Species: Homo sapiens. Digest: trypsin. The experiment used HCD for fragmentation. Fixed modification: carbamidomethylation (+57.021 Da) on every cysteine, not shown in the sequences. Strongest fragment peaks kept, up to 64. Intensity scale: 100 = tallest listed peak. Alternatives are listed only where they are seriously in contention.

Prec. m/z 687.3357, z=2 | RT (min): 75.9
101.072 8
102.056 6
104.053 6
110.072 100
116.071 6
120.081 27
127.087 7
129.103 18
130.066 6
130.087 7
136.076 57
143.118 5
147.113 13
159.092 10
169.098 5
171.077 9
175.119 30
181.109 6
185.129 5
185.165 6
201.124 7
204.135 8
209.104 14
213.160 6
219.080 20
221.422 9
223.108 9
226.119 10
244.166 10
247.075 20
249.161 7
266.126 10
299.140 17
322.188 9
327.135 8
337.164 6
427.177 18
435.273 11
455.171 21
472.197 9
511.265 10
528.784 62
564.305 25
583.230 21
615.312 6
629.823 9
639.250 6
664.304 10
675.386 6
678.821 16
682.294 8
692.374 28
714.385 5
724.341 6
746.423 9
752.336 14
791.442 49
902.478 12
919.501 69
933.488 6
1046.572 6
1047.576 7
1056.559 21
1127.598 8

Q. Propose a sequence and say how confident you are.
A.
  DMAHQVQELFR (99%)

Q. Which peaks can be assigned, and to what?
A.
mz,ion
101.072,imm(Q)
102.056,imm(E)
104.053,imm(M)
110.072,imm(H)
120.081,imm(F)
175.119,y1+
181.109,internal AH-CO
209.104,internal AH
219.080,a2+
247.075,b2+
266.126,internal HQ
322.188,y2+
337.164,internal AHQ
427.177,a4+
435.273,y3+
455.171,b4+
528.784,y8++
583.230,b5+
629.823,y10++
678.821,p-NH3++
682.294,b6+
692.374,y5+
791.442,y6+
902.478,y7-NH3+
919.501,y7+
1056.559,y8+
1127.598,y9+

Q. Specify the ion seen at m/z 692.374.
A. Peak at m/z 692.374, assigned y5+: the last 5 residues (QELFR), charge 1+.

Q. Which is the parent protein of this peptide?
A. Pseudouridylate synthase RPUSD4, mitochondrial (RPUSD4, Q96CM3), residues 167 to 177.